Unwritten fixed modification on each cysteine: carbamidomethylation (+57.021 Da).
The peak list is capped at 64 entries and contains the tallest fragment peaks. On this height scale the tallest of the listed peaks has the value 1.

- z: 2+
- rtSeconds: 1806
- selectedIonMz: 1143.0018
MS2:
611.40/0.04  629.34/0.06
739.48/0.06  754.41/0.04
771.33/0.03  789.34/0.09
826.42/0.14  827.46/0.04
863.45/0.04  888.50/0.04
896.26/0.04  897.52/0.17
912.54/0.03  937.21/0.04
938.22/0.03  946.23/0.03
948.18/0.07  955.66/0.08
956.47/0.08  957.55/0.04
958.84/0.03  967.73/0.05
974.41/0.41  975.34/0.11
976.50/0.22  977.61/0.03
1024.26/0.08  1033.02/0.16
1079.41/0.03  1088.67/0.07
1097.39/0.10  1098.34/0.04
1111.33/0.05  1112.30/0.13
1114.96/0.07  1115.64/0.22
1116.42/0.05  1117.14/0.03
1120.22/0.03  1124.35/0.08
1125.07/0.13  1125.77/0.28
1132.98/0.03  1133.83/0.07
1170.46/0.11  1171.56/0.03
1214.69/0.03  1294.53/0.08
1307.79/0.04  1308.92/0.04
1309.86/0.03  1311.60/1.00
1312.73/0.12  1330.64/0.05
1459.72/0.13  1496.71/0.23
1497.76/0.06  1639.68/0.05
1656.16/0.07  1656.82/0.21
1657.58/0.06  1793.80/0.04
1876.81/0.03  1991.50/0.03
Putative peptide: GYIGTHCGQPVCESGCLNGGR(+6.02), 0.99
Modified residues: a heavy SILAC label on R21
Formula: C85[13C]6H143N31O32S3
Precursor mass error: +0.5 ppm
Explained intensity: 70%
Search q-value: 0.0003
From protein: Fibrillin-1 (Fbn1, Q61554)
Location: 139-159
Protein's organism: Mus musculus
Residues whose order the peaks leave open: G1-Y2, G8-Q9, G15-R21
Fragment assignments: 611.40 is b(6)-H2O | 629.34 is b(6) | 739.48 is y(7) | 771.33 is b(7)-H2O | 789.34 is b(7) | 826.42 is y(8) | 827.46 is y(8) iso1 | 897.52 is y(16)^2 | 948.18 is y(17)^2 | 955.66 is y(9) | 974.41 is b(9) | 975.34 is b(9) iso1 | 976.50 is y(18)^2 | 1024.26 is y(19)-H2O^2 or b(19)^2 | 1033.02 is y(19)^2 | 1097.39 is y(10)-H2O | 1098.34 is y(10)-H2O iso1 | 1115.64 is y(10) | 1170.46 is b(11) | 1171.56 is b(11) iso1 | 1214.69 is y(11) | 1294.53 is y(12)-NH3 | 1311.60 is y(12) | 1312.73 is y(12) iso1 | 1330.64 is b(12) | 1459.72 is b(13) | 1496.71 is y(14) | 1497.76 is y(14) iso1 | 1639.68 is y(15)-NH3 | 1656.82 is y(15) | 1793.80 is y(16)

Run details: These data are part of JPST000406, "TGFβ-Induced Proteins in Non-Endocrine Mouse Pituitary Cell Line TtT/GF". The sample under study is from Mus musculus. Digestion enzyme: trypsin. The instrument was LTQ Orbitrap. Fragment m/z values are accurate only to about 0.5.